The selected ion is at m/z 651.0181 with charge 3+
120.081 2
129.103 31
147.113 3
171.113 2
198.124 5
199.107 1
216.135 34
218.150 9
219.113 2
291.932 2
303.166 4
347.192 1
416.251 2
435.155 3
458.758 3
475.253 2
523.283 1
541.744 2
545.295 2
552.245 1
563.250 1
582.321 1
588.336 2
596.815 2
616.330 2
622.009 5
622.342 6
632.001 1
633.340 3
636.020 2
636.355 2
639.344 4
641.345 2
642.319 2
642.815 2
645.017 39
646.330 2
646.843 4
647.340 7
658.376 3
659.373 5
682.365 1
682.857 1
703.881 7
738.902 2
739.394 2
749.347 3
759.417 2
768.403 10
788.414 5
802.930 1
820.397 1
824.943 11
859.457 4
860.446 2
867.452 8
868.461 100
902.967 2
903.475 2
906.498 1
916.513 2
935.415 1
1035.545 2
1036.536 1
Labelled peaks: 868.461 = y15++ | 645.017 = p-H2O+++ | 216.135 = b2 | 129.103 = y1-H2O | 824.943 = y14++ | 768.403 = y13++ | 218.150 = y2 | 867.452 = b15++ | 647.340 = y11++ | 703.881 = y12++ | 622.342 = y16+++ isotope | 788.414 = y7 | 622.009 = y16+++ | 198.124 = b2-H2O | 659.373 = y6 | 646.843 = b11++ | 303.166 = b3 | 859.457 = y15-H2O++ | 458.758 = y8++ | 658.376 = b6 | 147.113 = y1 | 903.475 = b16++ isotope | 916.513 = y8 | 416.251 = b4 | 1035.545 = b9 | 545.295 = b5 | 475.253 = y4 | 588.336 = y5 | 641.345 = b6-NH3 | 759.417 = b7 | 902.967 = b16++ | 596.815 = y10++ | 120.081 = immonium F | 738.902 = b13++ | 523.283 = y9++ | 906.498 = b8 | 682.365 = b12++ | 802.930 = b14++ | 347.192 = y3 | 199.107 = b2-NH3 | 582.321 = b10++
Call: SKSIEITFEKEALQEAK (99%)
Elemental formula: C86H143N21O30
Error: +0.8 ppm
Matched intensity: 88%
Cleavages seen: 16 of 16

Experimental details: Sample conditions: run type: standard. Fragmentation method: HCD. These are synthetic peptides, not a digest.